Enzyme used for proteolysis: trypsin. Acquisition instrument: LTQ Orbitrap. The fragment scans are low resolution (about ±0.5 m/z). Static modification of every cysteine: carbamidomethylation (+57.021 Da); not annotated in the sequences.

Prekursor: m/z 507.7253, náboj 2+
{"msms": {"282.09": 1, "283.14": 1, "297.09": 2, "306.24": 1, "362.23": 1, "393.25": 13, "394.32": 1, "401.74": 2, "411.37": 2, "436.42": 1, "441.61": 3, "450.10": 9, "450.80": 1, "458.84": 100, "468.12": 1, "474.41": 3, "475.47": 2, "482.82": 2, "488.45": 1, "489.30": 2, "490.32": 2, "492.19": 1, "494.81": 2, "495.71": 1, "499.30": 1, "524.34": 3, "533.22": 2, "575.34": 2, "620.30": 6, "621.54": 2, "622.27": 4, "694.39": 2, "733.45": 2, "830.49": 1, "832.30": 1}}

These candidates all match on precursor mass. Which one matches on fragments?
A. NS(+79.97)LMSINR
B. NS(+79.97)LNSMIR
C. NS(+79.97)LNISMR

NS(+79.97)LNISMR, candidate C.

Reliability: very strong
Peaks accounted for:
y3 393.25
y5 620.30
b5 622.27
b3-H3PO4 297.09
b4-H3PO4 411.37
b5-H3PO4 524.34
precursor-H3PO4^2+ 458.84
y3 isotope 394.32